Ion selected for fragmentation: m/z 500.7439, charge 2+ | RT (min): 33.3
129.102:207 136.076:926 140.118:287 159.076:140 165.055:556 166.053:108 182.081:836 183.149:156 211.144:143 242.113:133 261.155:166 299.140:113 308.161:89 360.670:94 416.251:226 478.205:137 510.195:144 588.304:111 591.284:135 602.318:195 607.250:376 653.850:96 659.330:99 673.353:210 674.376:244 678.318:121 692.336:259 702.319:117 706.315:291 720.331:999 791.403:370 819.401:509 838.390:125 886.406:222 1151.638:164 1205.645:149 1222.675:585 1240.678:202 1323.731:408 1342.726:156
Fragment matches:
- 136.08: imm(Y)
- 182.08: y1
- 183.15: a2
- 211.14: b2
- 360.67: b7++
- 478.21: internal-PHGAD
- 591.28: b6
- 607.25: internal-PHGADE
- 692.34: a7
- 702.32: b7-H2O
- 720.33: b7
- 791.40: a8
- 819.40: b8
Potential peptides:
1. LPHGADEVY (more likely than not)
2. LPGHADEVY (less likely)
More than one peptide fits the precursor and some of the fragments.
Neutral mass: 999.473 Da

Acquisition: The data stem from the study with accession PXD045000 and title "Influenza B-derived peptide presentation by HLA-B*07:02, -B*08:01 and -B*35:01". The sample material stems from Homo sapiens. Sample conditions: strain: C1R.B*35:01; material: B-lymphoblastoid cells; genotype: transfected with HLA-B*35:01; treatment: uninfected; extract: HLA class I peptides immunopurified with W6/32 antibody; fraction: pool 2. Undigested sample; no protease applied. Data acquired on Q Exactive.